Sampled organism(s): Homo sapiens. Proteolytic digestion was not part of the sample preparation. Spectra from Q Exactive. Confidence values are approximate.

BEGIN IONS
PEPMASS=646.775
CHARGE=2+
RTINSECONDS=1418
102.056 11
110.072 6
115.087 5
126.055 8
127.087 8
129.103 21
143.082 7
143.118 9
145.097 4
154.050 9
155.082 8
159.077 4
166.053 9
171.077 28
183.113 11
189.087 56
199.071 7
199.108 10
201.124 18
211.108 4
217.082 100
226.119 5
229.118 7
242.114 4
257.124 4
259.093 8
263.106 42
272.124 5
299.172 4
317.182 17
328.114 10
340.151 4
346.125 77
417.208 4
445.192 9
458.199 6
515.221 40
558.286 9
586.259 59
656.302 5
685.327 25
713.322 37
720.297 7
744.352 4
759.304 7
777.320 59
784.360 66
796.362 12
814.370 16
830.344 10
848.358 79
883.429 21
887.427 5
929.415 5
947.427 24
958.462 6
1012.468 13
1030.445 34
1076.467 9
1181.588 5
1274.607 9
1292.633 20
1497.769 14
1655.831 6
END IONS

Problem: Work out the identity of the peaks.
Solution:
y1+	166.053
y2+	263.106
y6+	720.297
y7+	777.320
y8+	848.358
y9+	947.427
y10+	1076.467
b2+	217.082
b3+	346.125
b4+	445.192
b10+	1030.445
y2-CH4SO+	199.108
y6-CH4SO+	656.302
y7-CH4SO+	713.322
y7-H2O+	759.304
y8-CH4SO+	784.360
y8-H2O+	830.344
y9-CH4SO+	883.429
y9-H2O+	929.415
y10-CH4SO+	1012.468
b2-H2O+	199.071
b3-H2O+	328.114
a2+	189.087
int(EV-CO)	201.124
int(EV-H2O)	211.108
int(EV)	229.118
int(EE)	259.093
int(GRED)	458.199
immonium E	102.056

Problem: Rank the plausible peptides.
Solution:
#1 SEEVAGGREDPM[+15.9949] [0.99]

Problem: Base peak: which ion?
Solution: Ion: b2+. m/z: 217.082. Corresponds to the first 2 residues (SE), charge 1+.

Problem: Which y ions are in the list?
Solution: y1, y2, y6, y7, y8, y9 and y10.

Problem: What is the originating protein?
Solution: Ameloblastin (AMBN, Q9NP70), residues 262 to 273.